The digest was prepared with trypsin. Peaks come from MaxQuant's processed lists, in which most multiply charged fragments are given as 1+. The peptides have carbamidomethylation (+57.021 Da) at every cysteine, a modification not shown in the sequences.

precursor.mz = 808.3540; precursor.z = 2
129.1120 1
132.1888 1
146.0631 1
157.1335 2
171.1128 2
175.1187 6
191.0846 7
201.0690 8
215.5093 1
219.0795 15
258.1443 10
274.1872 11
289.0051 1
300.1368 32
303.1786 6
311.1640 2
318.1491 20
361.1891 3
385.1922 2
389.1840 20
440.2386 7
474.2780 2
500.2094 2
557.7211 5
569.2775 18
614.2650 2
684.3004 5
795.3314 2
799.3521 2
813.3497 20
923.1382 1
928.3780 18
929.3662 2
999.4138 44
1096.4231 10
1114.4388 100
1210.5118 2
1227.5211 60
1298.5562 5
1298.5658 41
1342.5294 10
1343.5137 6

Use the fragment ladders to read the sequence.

The uncharged mass of the precursor at m/z 808.3540 (2+) is 1614.693 Da.

y ladder as read from the C-terminus, with water plus a proton (19.018) as the base:
y1 175.1187: +156.1009 = R
y2 303.1786: +128.0599 = Q
y3 440.2386: +137.0600 = H
y4 569.2775: +129.0389 = E
y5 684.3004: +115.0229 = D
y6 813.3497: +129.0493 = E
y7 928.3780: +115.0283 = D
y8 999.4138: +71.0358 = A
y9 1114.4388: +115.0250 = D
y10 1227.5211: +113.0823 = L/I
y11 1298.5562: +71.0351 = A
Gap from the last y ion to MH+: 317.14 = a gap, not read here

From a start of one proton (1.007), the b ions read from the N-terminal end:
b2 219.0795: +218.0722 = possibly A + M(+15.99), or M + S (order not shown)
b3 318.1491: +99.0696 = V
b4 389.1840: +71.0349 = A

Sequence with mass gaps: [218.0722 Da]VALDADEDEHQR. Read L as L or I.

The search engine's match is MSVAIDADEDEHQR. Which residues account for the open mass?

218.0722: MS, 218.073 by calculation
Whole peptide: calculated 1614.694 Da, measured 1614.693.

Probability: 0.99
Peak assignments: 129.1120 immonium R; 171.1128 internal VA; 175.1187 y1+; 191.0846 a2+; 201.0690 b2-H2O+; 219.0795 b2+; 258.1443 internal SVA; 300.1368 b3-H2O+; 303.1786 y2+; 318.1491 b3+; 361.1891 a4+; 389.1840 b4+; 440.2386 y3+; 500.2094 y8++; 557.7211 y9++; 569.2775 y4+; 614.2650 y10++; 684.3004 y5+; 795.3314 y6-H2O+; 799.3521 p-H2O++; 813.3497 y6+; 928.3780 y7+; 999.4138 y8+; 1096.4231 y9-H2O+; 1114.4388 y9+; 1210.5118 y10-NH3+; 1227.5211 y10+; 1298.5562 y11+